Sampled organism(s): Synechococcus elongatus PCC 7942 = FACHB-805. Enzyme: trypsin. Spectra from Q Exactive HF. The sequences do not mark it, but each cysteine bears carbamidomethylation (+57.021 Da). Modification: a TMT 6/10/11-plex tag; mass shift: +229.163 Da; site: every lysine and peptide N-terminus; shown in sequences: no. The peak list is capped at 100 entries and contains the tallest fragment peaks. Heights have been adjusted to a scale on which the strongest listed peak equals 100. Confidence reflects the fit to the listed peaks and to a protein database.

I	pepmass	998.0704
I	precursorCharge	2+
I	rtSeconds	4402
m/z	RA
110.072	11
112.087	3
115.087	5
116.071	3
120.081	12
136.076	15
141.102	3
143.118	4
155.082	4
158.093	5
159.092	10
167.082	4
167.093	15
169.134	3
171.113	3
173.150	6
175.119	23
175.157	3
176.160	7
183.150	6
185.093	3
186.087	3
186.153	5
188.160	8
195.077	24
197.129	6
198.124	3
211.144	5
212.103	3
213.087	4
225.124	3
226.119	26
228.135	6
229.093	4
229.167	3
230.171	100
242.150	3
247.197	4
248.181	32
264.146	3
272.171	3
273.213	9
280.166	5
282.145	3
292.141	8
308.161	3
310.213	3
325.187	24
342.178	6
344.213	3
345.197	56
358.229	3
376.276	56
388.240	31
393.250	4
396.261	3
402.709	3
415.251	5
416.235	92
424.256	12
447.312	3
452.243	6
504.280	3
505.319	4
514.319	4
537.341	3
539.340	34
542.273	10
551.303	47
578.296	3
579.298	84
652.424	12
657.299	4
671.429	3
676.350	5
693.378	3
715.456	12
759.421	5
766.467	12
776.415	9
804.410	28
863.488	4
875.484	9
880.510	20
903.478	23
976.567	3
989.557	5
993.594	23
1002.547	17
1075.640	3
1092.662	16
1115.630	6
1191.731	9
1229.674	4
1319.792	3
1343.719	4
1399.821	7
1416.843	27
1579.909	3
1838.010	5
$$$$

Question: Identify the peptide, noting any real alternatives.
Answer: DAYPQVVLNNLYK
Assignment confidence: 99%

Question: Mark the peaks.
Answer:
intact tag	230.171
b2+	416.235
b3+	579.298
b1+	345.197
y1+	376.276
a3+	551.303
y2+	539.340
a2+	388.240
b5+	804.410
y10+	1416.843
internal-PQ	226.119
internal-PQV	325.187
b6+	903.478
y6+	993.594
y5+	880.510
b7+	1002.547
y7+	1092.662
immonium Y	136.076
y4+	766.467
internal-PQVV	424.256
y3+	652.424
a6+	875.484
y8+	1191.731
a5+	776.415
y10-NH3+	1399.821
internal-QV	228.135
b8+	1115.630
internal-LNN	342.178
b4+	676.350
p-NH3++	989.557
b10+	1343.719
y5-NH3+	863.488
b9+	1229.674
internal-NN	229.093
internal-PQVVL	537.341
y6-NH3+	976.567
internal-PQ-CO	198.124
y9+	1319.792
y7-NH3+	1075.640
y11+	1579.909

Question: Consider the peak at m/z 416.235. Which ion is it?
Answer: Identity of m/z 416.235: b2+ - the first 2 residues (DA), charge 1+.

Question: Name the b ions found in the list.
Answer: b1, b2, b3, b4, b5, b6, b7, b8, b9 and b10.